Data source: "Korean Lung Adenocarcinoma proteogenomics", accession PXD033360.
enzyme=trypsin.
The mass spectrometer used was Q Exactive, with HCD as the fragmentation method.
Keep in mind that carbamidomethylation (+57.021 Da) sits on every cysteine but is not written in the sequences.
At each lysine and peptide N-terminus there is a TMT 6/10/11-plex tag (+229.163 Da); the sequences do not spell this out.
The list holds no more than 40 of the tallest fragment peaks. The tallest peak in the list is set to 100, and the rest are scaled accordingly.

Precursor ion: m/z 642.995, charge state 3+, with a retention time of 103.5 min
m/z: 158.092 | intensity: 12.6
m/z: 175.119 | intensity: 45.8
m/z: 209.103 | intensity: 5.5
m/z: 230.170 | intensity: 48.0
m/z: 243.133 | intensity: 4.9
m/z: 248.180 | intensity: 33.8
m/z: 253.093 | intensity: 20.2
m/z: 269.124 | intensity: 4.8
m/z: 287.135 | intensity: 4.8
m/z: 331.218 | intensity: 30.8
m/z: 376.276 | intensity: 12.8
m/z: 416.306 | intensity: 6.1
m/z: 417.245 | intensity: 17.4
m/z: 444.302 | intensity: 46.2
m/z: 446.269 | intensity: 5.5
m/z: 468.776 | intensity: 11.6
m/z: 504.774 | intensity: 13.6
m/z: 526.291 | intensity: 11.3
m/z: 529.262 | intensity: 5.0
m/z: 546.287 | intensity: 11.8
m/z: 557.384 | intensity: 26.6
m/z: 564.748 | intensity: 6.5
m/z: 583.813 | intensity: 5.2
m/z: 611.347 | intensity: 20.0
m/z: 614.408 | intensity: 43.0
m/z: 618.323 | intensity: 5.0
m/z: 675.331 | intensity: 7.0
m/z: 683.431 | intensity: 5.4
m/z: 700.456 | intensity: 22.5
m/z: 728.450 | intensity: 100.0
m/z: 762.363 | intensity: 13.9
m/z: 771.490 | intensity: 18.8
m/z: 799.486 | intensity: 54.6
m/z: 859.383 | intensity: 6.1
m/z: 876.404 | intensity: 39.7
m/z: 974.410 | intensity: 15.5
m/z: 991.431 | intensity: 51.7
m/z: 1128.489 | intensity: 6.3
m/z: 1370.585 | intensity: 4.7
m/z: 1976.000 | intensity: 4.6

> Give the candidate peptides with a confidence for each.
TILGNAHDNSEELER
How sure: almost certain, 99%

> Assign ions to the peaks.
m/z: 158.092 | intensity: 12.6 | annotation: y1-NH3
m/z: 175.119 | intensity: 45.8 | annotation: y1
m/z: 209.103 | intensity: 5.5 | annotation: internal AH
m/z: 230.170 | intensity: 48.0 | annotation: intact tag
m/z: 243.133 | intensity: 4.9 | annotation: internal EL
m/z: 248.180 | intensity: 33.8 | annotation: ?
m/z: 253.093 | intensity: 20.2 | annotation: internal HD
m/z: 269.124 | intensity: 4.8 | annotation: ?
m/z: 287.135 | intensity: 4.8 | annotation: y2-NH3
m/z: 331.218 | intensity: 30.8 | annotation: b1
m/z: 376.276 | intensity: 12.8 | annotation: ?
m/z: 416.306 | intensity: 6.1 | annotation: a2
m/z: 417.245 | intensity: 17.4 | annotation: y3
m/z: 444.302 | intensity: 46.2 | annotation: b2
m/z: 446.269 | intensity: 5.5 | annotation: ?
m/z: 468.776 | intensity: 11.6 | annotation: b7²⁺
m/z: 504.774 | intensity: 13.6 | annotation: ?
m/z: 526.291 | intensity: 11.3 | annotation: b8²⁺
m/z: 529.262 | intensity: 5.0 | annotation: y4-NH3
m/z: 546.287 | intensity: 11.8 | annotation: y4
m/z: 557.384 | intensity: 26.6 | annotation: b3
m/z: 564.748 | intensity: 6.5 | annotation: y9²⁺
m/z: 583.813 | intensity: 5.2 | annotation: ?
m/z: 611.347 | intensity: 20.0 | annotation: ?
m/z: 614.408 | intensity: 43.0 | annotation: b4
m/z: 618.323 | intensity: 5.0 | annotation: ?
m/z: 675.331 | intensity: 7.0 | annotation: y5
m/z: 683.431 | intensity: 5.4 | annotation: ?
m/z: 700.456 | intensity: 22.5 | annotation: a5
m/z: 728.450 | intensity: 100.0 | annotation: b5
m/z: 762.363 | intensity: 13.9 | annotation: y6
m/z: 771.490 | intensity: 18.8 | annotation: a6
m/z: 799.486 | intensity: 54.6 | annotation: b6
m/z: 859.383 | intensity: 6.1 | annotation: y7-NH3
m/z: 876.404 | intensity: 39.7 | annotation: y7
m/z: 974.410 | intensity: 15.5 | annotation: y8-NH3
m/z: 991.431 | intensity: 51.7 | annotation: y8
m/z: 1128.489 | intensity: 6.3 | annotation: y9
m/z: 1370.585 | intensity: 4.7 | annotation: y12
m/z: 1976.000 | intensity: 4.6 | annotation: ?

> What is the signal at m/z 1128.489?
What appears at m/z 1128.489 is y9, namely the last 9 residues (HDNSEELER), charge 1+.